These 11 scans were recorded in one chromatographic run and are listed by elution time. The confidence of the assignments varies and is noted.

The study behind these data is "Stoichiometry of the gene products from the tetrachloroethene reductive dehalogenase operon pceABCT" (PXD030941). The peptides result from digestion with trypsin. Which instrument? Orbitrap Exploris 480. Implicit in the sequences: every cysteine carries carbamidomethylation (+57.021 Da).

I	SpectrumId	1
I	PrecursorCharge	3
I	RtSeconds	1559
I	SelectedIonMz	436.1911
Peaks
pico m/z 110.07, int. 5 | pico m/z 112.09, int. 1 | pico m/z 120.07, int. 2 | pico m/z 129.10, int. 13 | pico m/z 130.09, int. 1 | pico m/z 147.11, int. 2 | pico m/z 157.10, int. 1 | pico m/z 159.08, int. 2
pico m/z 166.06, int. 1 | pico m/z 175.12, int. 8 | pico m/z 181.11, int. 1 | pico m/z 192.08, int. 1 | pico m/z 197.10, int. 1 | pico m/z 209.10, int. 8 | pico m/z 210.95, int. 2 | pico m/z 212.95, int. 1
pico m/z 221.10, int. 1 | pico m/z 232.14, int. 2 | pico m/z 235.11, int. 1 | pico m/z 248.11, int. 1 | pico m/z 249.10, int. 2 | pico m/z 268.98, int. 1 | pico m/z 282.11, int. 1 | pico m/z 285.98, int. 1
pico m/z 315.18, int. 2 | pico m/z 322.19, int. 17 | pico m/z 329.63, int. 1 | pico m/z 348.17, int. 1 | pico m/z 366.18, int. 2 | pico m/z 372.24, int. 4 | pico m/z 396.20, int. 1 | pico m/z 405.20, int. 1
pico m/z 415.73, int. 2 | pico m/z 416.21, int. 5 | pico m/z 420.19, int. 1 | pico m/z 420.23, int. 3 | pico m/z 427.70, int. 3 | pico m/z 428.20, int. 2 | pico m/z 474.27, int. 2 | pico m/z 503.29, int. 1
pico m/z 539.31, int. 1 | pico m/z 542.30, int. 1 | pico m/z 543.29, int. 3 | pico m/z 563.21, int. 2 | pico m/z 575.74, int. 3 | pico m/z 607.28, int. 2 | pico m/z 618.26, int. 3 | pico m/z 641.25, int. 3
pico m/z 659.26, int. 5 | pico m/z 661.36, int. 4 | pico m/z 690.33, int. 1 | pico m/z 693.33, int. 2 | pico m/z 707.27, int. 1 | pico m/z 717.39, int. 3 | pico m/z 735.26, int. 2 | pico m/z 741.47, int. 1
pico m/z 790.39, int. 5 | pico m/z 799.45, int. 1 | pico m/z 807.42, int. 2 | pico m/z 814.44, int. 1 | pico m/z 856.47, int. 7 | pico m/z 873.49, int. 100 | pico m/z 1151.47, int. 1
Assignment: GVGCDQHHPGDK
Chance of being right: 70%
Ions assigned:
H immonium	110.07
a2	129.10
y1-NH3	130.09
y1	147.11
b2	157.10
y4	416.21
y10++	575.74
y6	690.33

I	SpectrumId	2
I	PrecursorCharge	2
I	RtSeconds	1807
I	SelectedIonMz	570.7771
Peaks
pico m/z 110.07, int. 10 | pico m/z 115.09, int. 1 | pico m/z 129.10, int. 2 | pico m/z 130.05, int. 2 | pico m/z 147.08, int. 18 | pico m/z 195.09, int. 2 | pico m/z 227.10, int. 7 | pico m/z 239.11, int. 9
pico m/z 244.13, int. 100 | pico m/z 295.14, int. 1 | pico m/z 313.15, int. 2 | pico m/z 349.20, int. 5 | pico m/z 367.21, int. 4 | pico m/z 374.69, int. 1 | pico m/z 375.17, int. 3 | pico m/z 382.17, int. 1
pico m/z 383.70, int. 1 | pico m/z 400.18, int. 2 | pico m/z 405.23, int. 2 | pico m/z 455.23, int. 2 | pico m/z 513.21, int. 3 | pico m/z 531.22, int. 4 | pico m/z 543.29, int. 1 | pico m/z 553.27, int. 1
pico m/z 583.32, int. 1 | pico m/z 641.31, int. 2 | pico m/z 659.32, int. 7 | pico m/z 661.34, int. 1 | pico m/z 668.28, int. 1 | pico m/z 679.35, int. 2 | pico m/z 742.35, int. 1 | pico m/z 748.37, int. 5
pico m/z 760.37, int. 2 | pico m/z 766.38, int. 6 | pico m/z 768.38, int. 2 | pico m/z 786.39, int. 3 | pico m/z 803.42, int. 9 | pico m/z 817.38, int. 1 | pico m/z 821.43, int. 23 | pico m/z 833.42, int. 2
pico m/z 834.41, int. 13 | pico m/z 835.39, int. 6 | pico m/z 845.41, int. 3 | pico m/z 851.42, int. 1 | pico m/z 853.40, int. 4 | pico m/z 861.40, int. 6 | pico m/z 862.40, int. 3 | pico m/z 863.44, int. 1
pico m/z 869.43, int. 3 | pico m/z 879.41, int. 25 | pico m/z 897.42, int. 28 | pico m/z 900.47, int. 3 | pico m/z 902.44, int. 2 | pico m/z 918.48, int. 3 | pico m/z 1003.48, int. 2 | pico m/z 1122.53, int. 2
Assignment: HTKPSQSMPQ
Chance of being right: 99%
Ions assigned:
H immonium	110.07
y1-NH3	130.05
y1	147.08
y2-NH3	227.10
b2	239.11
y2	244.13
internal-PSQ-H2O	295.14
internal-PSQ	313.15
b3-H2O	349.20
b3	367.21
b7-H2O++	374.69
y3	375.17
b7++	383.70
internal-PSQS	400.18
internal-PSQSM	531.22
b6-H2O	661.34
b6	679.35
b7-H2O	748.37
b7	766.38
a8	869.43
b8-H2O	879.41
b8	897.42
y8	902.44
y9	1003.48

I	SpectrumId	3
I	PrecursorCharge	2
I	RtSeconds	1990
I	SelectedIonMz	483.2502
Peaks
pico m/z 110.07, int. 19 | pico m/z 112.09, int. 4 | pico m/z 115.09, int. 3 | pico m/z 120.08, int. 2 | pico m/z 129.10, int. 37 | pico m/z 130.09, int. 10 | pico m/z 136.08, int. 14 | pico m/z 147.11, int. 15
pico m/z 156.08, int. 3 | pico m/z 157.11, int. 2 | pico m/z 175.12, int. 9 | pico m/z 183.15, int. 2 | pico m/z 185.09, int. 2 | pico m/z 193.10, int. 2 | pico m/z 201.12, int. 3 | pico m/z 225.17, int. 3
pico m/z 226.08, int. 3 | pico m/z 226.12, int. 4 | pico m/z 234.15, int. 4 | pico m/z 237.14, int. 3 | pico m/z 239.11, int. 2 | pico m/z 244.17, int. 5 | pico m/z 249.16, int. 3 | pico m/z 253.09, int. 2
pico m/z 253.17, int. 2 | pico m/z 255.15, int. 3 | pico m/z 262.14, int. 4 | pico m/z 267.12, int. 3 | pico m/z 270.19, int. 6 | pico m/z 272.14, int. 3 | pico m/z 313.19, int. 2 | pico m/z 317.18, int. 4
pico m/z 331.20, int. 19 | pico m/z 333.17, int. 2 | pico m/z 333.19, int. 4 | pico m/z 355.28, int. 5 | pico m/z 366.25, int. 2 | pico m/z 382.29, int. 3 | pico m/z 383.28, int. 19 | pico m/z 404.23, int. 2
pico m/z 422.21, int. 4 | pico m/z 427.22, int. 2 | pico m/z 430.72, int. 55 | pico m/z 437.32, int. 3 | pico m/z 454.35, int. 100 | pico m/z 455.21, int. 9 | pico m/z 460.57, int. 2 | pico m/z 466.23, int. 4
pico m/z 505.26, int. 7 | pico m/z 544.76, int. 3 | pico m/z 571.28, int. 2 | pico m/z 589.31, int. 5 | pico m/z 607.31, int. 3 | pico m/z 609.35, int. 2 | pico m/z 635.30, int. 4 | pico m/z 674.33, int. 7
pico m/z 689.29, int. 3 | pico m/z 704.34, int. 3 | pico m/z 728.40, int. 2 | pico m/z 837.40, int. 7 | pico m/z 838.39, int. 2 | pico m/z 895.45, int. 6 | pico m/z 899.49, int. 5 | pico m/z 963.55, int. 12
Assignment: KYDEVPSK
Chance of being right: 99%
Ions assigned:
y1-H2O	129.10
y1-NH3	130.09
Y immonium	136.08
y1	147.11
y2	234.15
y3-H2O	313.19
y3	331.20
a5	607.31
b5	635.30
y6	674.33
y7	837.40

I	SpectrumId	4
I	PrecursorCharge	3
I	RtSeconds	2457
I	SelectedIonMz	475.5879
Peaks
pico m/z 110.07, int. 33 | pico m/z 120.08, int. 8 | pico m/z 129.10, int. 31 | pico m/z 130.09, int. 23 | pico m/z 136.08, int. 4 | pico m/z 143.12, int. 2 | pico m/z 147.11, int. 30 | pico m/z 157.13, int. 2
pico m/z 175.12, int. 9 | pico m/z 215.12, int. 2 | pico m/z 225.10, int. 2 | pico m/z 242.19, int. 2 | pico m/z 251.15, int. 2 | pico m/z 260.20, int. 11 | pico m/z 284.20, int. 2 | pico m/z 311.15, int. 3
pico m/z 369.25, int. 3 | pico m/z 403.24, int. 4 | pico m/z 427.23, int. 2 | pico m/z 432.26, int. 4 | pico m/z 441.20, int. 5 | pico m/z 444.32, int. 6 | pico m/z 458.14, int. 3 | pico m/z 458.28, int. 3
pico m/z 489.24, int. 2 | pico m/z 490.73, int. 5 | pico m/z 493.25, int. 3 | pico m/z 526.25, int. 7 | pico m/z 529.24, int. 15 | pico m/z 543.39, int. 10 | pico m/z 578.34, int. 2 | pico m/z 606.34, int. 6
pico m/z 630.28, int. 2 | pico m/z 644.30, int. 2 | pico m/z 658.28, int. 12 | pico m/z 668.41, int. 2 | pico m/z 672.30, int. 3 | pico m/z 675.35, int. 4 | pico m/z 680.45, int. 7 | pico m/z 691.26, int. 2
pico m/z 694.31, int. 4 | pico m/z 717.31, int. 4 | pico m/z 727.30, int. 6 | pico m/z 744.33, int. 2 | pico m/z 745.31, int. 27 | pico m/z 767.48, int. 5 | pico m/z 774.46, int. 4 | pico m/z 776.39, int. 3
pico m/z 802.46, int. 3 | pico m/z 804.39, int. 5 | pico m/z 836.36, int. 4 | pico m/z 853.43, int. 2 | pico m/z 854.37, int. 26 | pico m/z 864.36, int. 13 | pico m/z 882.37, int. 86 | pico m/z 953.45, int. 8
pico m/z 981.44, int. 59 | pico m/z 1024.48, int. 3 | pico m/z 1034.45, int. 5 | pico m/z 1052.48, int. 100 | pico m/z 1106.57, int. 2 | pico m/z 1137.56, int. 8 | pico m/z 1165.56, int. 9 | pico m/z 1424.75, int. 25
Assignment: RQ(deam)QDESHVAILK
Chance of being right: 55%
Could also be: RQQ(deam)DESHVAILK, probability 45%
Ions assigned (first sequence):
H immonium	110.07
y1-H2O	129.10
y1-NH3	130.09
y1	147.11
internal-SH	225.10
y2-H2O	242.19
y2	260.20
internal-VAI	284.20
y4	444.32
b4	529.24
y5	543.39
a5	630.28
b5	658.28
y6	680.45
a6	717.31
b6-H2O	727.30
b6	745.31
y7	767.48
a7	854.37
b7-H2O	864.36
b7	882.37
a8	953.45
b8	981.44
a9	1024.48
b9	1052.48
b10	1165.56
p	1424.75

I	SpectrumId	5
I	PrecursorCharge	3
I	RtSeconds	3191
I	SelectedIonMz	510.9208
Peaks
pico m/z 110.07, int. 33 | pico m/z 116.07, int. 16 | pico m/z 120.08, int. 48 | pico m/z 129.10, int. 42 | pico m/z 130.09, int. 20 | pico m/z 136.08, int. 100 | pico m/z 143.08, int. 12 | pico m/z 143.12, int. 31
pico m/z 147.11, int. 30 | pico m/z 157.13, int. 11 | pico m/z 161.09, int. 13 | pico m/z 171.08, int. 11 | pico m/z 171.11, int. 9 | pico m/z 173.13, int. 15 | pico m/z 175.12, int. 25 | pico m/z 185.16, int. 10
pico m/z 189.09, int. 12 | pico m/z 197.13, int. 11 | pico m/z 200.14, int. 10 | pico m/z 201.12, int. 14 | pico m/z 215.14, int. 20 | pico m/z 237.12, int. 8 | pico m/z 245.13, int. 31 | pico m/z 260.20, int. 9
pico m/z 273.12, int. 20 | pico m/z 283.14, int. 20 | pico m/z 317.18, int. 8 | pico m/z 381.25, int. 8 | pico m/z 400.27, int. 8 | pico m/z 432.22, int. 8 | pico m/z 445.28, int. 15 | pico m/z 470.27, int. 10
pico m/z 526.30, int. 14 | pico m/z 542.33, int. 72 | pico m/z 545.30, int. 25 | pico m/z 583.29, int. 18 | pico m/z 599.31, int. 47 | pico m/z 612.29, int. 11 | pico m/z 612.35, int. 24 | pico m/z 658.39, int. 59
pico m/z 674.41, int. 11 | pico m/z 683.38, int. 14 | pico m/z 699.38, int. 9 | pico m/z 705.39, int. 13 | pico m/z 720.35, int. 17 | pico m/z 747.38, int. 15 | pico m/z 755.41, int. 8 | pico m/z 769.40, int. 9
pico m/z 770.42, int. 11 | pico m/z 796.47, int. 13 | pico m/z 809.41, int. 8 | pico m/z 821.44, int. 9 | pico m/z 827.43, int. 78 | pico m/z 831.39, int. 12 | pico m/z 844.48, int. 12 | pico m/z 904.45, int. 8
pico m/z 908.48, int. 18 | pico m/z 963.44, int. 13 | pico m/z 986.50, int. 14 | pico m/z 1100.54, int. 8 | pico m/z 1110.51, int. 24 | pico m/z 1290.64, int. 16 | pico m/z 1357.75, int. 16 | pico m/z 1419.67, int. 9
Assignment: STEINSEMIHELK
Chance of being right: 90%
Ions assigned:
H immonium	110.07
y1-H2O	129.10
y1-NH3	130.09
y1	147.11
a2	161.09
b2-H2O	171.08
b2	189.09
y2	260.20
y4	526.30
y6	770.42
y8	986.50
y9	1100.54

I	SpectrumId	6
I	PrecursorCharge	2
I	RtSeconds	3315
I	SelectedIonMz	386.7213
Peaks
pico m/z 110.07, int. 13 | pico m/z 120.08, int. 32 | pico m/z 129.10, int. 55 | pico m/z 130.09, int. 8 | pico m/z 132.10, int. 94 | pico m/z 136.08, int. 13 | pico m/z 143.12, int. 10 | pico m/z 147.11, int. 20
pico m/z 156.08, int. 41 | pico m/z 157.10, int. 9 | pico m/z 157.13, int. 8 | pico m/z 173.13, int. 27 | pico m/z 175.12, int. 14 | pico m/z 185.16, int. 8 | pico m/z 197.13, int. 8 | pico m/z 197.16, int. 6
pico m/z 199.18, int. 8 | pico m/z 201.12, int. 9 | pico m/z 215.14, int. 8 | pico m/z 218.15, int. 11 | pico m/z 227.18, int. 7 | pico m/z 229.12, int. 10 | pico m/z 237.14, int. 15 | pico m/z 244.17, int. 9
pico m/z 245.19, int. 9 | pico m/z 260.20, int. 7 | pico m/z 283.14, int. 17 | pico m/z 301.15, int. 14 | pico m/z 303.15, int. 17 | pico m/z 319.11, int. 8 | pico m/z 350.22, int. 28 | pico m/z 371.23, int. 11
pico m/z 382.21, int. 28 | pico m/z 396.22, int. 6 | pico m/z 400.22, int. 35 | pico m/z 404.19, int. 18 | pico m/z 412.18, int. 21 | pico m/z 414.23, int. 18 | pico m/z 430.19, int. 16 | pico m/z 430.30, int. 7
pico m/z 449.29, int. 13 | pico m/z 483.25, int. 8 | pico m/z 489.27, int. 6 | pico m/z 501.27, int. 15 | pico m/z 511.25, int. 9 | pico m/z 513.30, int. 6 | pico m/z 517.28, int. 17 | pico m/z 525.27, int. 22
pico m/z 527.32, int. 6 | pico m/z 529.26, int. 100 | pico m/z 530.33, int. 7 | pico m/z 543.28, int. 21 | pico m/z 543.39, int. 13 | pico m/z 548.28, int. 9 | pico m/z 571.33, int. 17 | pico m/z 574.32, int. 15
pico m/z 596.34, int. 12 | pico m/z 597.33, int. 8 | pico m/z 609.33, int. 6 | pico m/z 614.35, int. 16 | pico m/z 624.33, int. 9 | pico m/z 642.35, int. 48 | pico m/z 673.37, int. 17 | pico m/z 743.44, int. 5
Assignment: VGVITFH
Chance of being right: 90%
Ions assigned:
H immonium	110.07
F immonium	120.08
a2	129.10
y1	156.08
b2	157.10
y2	303.15
y3	404.19
y4	517.28
y6	673.37

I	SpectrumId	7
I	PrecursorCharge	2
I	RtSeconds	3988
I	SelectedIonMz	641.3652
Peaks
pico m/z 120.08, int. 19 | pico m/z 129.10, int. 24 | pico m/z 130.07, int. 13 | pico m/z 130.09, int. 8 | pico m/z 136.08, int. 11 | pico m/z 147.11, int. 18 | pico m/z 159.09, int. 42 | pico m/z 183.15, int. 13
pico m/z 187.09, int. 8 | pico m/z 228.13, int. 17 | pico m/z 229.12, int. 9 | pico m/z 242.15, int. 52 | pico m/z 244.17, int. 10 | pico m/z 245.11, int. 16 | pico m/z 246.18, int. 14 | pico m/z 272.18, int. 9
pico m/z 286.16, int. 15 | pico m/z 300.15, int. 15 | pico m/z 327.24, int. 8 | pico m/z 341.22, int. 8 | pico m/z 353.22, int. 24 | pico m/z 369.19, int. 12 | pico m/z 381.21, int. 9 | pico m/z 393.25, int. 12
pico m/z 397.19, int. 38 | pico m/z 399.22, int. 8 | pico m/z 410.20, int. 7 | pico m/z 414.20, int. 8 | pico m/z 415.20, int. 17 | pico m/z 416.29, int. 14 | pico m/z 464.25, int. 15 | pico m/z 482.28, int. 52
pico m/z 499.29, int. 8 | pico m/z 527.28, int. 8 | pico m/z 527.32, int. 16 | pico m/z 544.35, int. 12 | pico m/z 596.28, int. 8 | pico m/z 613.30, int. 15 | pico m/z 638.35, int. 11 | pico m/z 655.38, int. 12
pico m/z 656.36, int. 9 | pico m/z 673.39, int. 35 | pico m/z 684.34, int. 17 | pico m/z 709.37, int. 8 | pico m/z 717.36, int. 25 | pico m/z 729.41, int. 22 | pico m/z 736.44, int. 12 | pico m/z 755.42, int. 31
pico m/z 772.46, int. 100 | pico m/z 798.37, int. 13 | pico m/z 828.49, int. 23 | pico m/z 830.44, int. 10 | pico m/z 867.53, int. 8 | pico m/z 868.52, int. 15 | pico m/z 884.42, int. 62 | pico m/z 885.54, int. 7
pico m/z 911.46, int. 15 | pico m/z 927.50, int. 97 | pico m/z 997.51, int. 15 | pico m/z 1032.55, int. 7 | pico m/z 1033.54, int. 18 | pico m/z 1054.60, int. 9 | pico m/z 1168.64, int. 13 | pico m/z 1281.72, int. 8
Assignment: AGLIPIAAEMAPK
Chance of being right: 99%
Ions assigned:
y1-H2O	129.10
y1-NH3	130.09
y1	147.11
b3	242.15
y2	244.17
y9++	464.25
y7	717.36
y8	830.44
y9	927.50
p	1281.72

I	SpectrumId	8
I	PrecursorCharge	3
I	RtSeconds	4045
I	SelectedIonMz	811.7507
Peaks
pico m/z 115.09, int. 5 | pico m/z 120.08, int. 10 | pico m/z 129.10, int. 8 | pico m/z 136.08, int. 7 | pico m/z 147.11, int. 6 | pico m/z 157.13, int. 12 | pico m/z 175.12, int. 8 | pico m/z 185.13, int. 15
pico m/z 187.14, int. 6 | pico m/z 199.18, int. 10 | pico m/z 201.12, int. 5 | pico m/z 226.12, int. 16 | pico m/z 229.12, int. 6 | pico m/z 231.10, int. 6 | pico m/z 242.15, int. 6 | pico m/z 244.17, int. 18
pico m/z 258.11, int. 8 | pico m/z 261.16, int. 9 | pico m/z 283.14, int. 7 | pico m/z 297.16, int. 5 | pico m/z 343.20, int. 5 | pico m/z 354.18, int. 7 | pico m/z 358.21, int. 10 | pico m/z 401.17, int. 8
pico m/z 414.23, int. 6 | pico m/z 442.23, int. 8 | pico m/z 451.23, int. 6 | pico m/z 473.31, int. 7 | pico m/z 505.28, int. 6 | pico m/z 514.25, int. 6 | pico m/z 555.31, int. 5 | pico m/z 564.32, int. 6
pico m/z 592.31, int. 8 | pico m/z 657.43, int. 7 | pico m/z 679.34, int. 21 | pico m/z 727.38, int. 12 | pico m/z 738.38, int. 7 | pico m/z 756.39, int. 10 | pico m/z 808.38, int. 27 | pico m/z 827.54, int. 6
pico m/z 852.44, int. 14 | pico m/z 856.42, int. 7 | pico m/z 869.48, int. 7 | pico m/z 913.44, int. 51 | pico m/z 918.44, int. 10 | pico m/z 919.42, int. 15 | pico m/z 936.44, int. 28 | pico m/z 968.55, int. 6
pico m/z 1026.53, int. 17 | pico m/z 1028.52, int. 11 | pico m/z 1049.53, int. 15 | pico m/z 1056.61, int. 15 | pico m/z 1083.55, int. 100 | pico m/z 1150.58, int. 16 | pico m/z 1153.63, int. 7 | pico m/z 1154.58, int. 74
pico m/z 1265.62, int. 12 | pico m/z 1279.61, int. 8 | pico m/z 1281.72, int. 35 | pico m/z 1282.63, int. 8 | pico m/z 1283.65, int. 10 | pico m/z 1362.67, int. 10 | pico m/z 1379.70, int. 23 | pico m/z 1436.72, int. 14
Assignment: LAEGAINSIVNAETLQESSFNPK as its M+1 isotope
Chance of being right: 99%
Ions assigned:
F immonium	120.08
y1-H2O	129.10
y1	147.11
a2	157.13
b2	185.13
internal-GAI	242.15
y2	244.17
internal-AEG	258.11
internal-TLQ	343.20
y3	358.21
a5	414.23
b5	442.23
y4	505.28
b6	555.31
y5	592.31
y6	679.34
b8-H2O	738.38
b8	756.39
y7	808.38
b9-NH3	852.44
b9	869.48
y8-H2O	918.44
y8-NH3	919.42
y8	936.44
b10	968.55
y9	1049.53
y10	1150.58
b12	1153.63
y11	1279.61

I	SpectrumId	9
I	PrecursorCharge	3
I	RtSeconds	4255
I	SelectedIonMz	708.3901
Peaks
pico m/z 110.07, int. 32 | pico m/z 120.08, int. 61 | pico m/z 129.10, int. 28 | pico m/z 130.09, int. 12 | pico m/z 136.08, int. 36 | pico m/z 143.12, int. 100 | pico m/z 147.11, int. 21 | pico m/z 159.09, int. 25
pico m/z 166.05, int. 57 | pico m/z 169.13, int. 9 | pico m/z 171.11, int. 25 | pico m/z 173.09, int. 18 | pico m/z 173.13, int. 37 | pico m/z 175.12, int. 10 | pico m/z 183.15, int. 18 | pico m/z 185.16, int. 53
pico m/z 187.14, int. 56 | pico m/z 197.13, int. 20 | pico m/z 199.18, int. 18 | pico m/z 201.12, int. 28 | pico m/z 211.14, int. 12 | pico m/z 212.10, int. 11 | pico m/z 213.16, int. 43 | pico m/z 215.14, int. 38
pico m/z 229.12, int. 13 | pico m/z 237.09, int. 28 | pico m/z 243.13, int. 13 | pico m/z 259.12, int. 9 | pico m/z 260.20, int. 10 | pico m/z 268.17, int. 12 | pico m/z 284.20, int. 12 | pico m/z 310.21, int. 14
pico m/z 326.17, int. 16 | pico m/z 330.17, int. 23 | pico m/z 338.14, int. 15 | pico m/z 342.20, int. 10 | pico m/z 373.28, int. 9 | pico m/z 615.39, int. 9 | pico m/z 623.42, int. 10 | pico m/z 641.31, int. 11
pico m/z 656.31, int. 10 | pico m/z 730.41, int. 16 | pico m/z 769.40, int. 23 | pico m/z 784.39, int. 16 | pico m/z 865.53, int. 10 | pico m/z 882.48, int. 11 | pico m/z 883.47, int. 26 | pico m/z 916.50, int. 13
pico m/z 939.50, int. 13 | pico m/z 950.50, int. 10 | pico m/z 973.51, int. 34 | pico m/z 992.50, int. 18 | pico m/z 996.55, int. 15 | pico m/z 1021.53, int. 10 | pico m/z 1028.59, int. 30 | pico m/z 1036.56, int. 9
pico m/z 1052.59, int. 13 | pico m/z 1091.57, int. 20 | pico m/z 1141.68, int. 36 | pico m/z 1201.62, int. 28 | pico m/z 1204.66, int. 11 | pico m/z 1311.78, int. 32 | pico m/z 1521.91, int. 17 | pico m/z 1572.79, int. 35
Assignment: GISDDNPLGIIYNQHIIIK
Chance of being right: 99%
Ions assigned:
H immonium	110.07
y1-H2O	129.10
y1-NH3	130.09
Y immonium	136.08
a2	143.12
y1	147.11
b2	171.11
y3++	187.14
y2	260.20
internal-PLG	268.17
internal-LGI	284.20
y3	373.28
y5	623.42
y7	865.53
y8	1028.59
y9	1141.68
y11	1311.78
y13	1521.91

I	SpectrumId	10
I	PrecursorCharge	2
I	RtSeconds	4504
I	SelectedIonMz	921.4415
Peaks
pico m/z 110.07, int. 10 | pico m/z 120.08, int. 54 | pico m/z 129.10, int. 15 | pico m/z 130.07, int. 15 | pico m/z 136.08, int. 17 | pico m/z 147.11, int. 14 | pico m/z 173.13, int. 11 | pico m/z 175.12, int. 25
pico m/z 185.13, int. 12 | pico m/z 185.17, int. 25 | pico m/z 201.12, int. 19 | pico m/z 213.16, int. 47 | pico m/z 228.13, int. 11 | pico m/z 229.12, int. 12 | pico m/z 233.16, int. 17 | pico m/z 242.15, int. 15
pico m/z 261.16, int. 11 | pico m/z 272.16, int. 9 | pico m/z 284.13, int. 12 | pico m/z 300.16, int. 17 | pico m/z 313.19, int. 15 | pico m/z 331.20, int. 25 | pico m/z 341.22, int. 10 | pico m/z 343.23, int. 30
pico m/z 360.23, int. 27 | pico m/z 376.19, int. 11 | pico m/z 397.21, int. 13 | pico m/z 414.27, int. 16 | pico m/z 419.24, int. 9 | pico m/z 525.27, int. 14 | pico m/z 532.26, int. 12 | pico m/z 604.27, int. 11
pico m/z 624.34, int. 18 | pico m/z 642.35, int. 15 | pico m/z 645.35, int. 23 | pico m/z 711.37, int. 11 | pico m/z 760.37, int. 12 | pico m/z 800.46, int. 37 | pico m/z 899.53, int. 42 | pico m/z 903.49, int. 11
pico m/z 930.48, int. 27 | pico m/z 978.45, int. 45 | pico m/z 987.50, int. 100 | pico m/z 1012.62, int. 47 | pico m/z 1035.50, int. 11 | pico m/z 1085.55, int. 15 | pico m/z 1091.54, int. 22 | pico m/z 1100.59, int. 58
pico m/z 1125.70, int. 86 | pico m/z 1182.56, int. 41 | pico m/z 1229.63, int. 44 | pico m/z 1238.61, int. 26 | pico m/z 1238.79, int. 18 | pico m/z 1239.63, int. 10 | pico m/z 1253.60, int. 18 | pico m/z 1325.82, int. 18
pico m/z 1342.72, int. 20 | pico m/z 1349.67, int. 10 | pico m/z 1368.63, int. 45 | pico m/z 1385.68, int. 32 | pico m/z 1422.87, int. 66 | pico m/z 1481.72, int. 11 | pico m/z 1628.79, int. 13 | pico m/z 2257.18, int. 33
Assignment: PGSSQFFLSLEDDLMR
Chance of being right: 90%
Ions assigned:
F immonium	120.08
y1	175.12
y3	419.24
b6	604.27
y8	978.45
y9	1091.54
y10	1238.61
y11	1385.68

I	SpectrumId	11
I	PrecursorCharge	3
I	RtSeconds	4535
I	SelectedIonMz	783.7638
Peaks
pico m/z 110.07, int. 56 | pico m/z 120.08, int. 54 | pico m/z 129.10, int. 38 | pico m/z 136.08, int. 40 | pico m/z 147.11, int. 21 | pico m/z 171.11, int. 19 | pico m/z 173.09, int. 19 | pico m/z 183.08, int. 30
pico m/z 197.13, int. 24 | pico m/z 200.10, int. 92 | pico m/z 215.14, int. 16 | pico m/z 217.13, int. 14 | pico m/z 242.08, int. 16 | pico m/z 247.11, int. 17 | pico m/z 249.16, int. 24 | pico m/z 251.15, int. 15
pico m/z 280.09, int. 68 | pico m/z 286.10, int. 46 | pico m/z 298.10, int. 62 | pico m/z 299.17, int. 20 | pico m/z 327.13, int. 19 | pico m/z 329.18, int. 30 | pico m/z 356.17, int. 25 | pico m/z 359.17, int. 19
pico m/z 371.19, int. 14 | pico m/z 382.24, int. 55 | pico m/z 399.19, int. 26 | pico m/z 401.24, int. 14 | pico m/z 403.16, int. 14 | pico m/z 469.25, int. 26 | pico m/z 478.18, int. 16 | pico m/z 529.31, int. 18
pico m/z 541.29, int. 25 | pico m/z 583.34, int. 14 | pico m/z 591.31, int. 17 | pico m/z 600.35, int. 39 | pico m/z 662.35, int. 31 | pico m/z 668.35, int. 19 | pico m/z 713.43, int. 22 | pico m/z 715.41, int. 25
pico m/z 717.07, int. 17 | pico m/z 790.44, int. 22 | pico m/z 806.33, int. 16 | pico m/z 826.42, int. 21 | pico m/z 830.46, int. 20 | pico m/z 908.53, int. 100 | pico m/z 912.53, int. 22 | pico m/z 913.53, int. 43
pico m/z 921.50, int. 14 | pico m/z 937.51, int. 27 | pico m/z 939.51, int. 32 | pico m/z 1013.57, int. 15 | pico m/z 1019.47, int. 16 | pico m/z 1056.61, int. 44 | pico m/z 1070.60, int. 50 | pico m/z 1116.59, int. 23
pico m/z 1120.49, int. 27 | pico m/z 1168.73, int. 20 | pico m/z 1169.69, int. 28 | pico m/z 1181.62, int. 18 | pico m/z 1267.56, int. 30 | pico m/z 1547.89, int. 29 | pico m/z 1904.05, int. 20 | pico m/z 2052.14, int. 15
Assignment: EAPFNIEKIANAIFKAASATGGK as its M+1 isotope
Chance of being right: 85%
Ions assigned:
F immonium	120.08
y1-H2O	129.10
y1	147.11
a2	173.09
b2-H2O	183.08
y10++	469.25
y7	591.31
y8	662.35
y9	790.44
y17-NH3++	830.46
y10	937.51
y16	1547.89
y19	1904.05